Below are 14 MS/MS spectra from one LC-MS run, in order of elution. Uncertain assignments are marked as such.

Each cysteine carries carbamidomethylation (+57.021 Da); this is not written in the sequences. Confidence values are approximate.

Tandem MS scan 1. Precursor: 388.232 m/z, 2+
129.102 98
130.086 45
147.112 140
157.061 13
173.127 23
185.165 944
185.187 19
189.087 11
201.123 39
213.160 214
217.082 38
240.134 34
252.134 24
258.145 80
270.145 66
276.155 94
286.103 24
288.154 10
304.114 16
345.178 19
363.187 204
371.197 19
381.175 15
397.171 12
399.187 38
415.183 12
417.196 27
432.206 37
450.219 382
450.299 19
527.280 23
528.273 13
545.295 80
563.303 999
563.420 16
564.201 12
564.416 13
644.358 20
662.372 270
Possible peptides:
  LVLSSEK, strong, 95%
Molecular formula: C34H62N8O12
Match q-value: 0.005
Measured neutral mass: 774.449 Da
Order not shown by the fragments: none
Identified fragments: 563.303 (y5), 185.165 (a2), 450.219 (y4), 662.372 (y6), 213.160 (b2), 363.187 (y3), 147.112 (y1), 129.102 (y1-H2O), 276.155 (y2), 258.145 (y2-H2O), 545.295 (y5-H2O), 270.145 (int. LSS-H2O), 130.086 (y1-NH3), 201.123 (int. LS), 217.082 (int. SE), 432.206 (y4-H2O), 417.196 (int. LSSE), 286.103 (int. SSE-H2O), 173.127 (int. LS-CO), 644.358 (y6-H2O), 345.178 (y3-H2O), 304.114 (int. SSE), 189.087 (int. SE-CO), 288.154 (int. LSS)

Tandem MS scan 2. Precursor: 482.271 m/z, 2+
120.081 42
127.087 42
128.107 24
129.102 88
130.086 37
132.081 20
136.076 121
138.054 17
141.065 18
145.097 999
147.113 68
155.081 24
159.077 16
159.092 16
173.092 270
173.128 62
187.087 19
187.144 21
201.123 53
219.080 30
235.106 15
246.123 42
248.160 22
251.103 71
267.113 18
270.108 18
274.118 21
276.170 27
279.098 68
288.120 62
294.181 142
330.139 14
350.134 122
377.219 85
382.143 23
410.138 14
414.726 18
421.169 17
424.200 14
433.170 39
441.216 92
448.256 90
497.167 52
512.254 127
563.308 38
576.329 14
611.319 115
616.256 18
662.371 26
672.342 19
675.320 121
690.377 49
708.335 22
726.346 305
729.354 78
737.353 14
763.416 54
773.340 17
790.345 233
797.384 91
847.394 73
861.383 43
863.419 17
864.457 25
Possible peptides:
  VTTVSDLTK, strong, 90%
Molecular formula: C41H74N10O16
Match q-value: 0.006
Measured neutral mass: 962.527 Da
Order not shown by the fragments: S5-L7
Identified fragments: 129.102 (y1-H2O), 147.113 (y1), 173.128 (a2), 763.416 (y7), 201.123 (b2), 563.308 (y5), 130.086 (y1-NH3), 662.371 (y6), 864.457 (y8), 248.160 (y2)

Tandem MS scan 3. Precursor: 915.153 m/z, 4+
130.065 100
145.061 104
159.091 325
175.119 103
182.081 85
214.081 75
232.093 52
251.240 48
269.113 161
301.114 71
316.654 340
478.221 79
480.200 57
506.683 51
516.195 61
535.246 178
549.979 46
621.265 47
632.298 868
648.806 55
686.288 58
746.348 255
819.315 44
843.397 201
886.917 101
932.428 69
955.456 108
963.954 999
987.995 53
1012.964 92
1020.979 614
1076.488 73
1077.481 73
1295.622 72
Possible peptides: none found
Measured neutral mass: 3656.583 Da

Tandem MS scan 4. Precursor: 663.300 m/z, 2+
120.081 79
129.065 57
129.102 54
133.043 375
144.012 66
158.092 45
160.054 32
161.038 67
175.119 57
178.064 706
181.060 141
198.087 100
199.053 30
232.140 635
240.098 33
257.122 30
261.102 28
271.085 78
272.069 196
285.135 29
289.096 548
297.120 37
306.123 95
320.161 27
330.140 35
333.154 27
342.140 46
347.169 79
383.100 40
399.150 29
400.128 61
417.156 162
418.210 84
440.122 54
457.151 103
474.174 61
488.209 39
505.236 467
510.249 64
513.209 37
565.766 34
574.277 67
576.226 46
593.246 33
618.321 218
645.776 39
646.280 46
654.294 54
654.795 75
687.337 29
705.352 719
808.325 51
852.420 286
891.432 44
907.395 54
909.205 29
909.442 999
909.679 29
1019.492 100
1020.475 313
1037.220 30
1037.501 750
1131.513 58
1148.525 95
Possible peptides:
  CQQCDRRFR, weak, 50%
Measured neutral mass: 1324.585 Da
Identified fragments: 909.442 (y6), 1037.501 (y7), 289.096 (b2), 133.043 (a1), 1020.475 (y7-NH3), 272.069 (b2-NH3), 417.156 (b3), 1019.492 (y7-H2O), 1148.525 (y8-NH3), 120.081 (imm. F), 271.085 (b2-H2O), 654.795 (parent-NH3^2+), 574.277 (y8-H2O^2+), 510.249 (y7-H2O^2+), 400.128 (b3-NH3), 175.119 (y1), 654.294 (parent-H2O^2+), 158.092 (y1-NH3), 891.432 (y6-H2O), 257.122 (int. QQ), 399.150 (b3-H2O), 261.102 (a2)

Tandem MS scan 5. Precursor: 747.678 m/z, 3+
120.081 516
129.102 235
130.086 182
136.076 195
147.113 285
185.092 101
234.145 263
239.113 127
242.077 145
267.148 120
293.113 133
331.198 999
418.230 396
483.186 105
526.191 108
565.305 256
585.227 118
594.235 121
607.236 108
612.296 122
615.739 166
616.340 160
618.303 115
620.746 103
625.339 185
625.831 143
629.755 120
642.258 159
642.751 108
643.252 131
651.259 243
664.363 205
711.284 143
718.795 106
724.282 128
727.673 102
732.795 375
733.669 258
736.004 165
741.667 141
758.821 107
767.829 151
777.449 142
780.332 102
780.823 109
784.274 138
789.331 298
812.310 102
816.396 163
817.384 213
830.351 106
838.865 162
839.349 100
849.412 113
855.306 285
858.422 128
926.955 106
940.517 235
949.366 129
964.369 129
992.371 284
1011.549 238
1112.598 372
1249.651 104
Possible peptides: unidentified
Measured neutral mass: 2240.012 Da

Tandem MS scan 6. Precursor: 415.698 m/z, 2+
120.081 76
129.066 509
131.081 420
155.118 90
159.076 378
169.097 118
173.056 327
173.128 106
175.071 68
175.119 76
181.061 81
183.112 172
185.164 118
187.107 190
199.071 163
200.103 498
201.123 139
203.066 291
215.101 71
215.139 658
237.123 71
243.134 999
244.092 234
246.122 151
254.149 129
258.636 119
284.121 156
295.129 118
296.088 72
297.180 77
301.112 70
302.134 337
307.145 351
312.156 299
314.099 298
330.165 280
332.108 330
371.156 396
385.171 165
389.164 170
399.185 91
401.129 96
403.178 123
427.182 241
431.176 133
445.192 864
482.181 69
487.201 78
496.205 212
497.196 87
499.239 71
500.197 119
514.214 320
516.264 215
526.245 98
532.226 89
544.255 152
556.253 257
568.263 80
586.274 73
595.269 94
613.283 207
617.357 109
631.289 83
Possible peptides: not identified
Measured neutral mass: 829.381 Da

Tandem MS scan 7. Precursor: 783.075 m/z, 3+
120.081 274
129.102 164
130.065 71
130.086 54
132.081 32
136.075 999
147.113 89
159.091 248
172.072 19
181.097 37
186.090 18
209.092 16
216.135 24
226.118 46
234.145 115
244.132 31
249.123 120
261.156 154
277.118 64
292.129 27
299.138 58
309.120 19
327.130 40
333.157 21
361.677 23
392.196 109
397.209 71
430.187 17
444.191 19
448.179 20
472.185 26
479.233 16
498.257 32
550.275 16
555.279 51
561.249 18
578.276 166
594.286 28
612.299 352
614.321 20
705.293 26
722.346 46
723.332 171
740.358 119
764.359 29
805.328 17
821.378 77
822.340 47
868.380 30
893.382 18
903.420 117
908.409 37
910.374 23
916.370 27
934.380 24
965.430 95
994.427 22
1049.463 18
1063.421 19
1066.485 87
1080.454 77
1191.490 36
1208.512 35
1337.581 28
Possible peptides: unassigned
Measured neutral mass: 2346.203 Da

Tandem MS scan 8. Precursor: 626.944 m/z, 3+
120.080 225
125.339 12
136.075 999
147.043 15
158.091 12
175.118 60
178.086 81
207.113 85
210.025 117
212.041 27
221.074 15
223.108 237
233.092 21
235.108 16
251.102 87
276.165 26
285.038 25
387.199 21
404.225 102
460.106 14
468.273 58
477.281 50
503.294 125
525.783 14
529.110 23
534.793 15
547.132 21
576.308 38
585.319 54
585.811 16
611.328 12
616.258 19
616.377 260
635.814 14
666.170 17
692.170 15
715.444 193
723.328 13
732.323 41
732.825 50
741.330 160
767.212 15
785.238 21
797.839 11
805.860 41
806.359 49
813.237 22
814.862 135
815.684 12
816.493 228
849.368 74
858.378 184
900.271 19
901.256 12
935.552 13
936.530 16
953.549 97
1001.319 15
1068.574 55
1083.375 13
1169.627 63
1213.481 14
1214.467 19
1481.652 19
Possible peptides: unidentified
Measured neutral mass: 1877.810 Da

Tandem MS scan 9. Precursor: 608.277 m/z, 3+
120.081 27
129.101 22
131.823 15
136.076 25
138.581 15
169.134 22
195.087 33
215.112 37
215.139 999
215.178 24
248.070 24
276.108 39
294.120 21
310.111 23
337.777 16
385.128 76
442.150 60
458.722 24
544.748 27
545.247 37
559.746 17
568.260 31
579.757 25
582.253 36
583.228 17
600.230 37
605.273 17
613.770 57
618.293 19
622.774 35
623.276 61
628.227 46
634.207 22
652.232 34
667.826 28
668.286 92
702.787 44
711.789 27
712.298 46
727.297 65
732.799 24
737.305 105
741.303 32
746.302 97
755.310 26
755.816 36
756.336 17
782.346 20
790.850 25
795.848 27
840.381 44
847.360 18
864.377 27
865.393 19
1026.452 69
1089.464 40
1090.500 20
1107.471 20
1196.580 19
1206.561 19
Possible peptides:
  TLVSGLFM(+15.99)ECFCFVP, very weak, 25%
Measured neutral mass: 1821.809 Da
Identified fragments: 215.139 (b2), 120.081 (imm. F)

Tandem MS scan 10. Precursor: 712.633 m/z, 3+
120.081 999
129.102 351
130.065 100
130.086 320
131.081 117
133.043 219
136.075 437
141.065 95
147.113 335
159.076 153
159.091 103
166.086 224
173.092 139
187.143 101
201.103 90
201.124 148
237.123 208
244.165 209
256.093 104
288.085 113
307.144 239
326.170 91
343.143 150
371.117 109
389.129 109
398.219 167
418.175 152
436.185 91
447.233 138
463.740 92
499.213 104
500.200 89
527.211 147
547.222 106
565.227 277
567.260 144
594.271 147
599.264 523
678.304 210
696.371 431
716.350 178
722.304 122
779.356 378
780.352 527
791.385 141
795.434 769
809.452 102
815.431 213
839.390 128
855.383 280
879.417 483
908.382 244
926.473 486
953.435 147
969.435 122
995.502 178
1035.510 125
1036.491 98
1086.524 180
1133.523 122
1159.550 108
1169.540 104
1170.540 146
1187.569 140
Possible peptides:
  YGGCLGNMNNFETLEECK, strong, 90%
Molecular formula: C88H134N24O32S3
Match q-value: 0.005
From protein: Tissue factor pathway inhibitor (TFPI, P10646)
Measured neutral mass: 2134.877 Da
Order not shown by the fragments: Y1-N7, M8-E12
Identified fragments: 120.081 (imm. F), 136.075 (imm. Y), 779.356 (y6), 129.102 (y1-H2O), 147.113 (y1), 130.086 (y1-NH3), 565.227 (y4), 307.144 (y2), 133.043 (imm. C(cam)), 678.304 (y5), 418.175 (y3-H2O), 722.304 (b7), 547.222 (y4-H2O), 436.185 (y3)

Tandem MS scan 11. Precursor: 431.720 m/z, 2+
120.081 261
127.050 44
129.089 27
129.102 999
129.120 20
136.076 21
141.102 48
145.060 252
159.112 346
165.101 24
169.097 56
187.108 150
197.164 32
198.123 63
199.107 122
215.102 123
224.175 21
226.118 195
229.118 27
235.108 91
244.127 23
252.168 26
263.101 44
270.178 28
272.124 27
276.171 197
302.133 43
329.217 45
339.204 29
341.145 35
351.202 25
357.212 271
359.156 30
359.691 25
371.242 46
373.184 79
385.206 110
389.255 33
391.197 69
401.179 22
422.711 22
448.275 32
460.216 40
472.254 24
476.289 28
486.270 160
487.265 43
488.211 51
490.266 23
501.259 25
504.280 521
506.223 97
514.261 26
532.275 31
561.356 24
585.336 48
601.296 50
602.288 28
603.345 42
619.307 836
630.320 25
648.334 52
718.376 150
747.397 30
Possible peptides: unidentified
Measured neutral mass: 861.425 Da

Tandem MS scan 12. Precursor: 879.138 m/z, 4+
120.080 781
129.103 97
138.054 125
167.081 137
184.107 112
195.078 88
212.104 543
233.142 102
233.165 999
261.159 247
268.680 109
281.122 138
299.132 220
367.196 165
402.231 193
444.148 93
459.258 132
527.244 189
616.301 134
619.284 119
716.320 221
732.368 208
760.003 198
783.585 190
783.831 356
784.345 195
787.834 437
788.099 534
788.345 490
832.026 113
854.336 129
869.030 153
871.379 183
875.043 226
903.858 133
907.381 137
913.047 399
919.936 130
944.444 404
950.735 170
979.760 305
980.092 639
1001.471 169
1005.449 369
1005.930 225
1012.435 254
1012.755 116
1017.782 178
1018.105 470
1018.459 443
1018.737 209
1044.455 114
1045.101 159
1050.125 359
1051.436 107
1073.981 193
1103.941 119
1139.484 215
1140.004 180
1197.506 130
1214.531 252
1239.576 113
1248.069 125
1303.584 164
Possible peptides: unknown
Measured neutral mass: 3512.523 Da

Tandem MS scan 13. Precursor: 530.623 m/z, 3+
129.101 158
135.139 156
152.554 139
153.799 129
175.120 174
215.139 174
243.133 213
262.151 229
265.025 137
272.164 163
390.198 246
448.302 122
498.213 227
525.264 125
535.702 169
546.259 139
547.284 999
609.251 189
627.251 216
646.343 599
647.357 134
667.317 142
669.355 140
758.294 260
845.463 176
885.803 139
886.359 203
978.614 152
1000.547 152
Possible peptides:
  IEFILDNVVGVESR, strong, 90%
Molecular formula: C71H116N18O23
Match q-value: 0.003
From protein: Fibrocystin-L (PKHD1L1, Q86WI1)
Measured neutral mass: 1588.847 Da
Order not shown by the fragments: I1-E2, I4-V8, G10-E12
Identified fragments: 547.284 (y5), 646.343 (y6), 390.198 (b3), 262.151 (y2), 243.133 (b2), 215.139 (a2), 175.120 (y1)

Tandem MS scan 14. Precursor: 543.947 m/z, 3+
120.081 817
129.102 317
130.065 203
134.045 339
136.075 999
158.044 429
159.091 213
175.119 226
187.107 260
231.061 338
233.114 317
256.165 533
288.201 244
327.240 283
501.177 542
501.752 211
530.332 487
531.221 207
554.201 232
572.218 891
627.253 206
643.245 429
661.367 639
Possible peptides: no confident match
Measured neutral mass: 1628.819 Da

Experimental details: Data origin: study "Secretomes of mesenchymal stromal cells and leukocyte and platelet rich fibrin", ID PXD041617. The sample is from Homo sapiens. Digestion was done with trypsin. Instrument: LTQ Orbitrap Elite; fragmentation: HCD.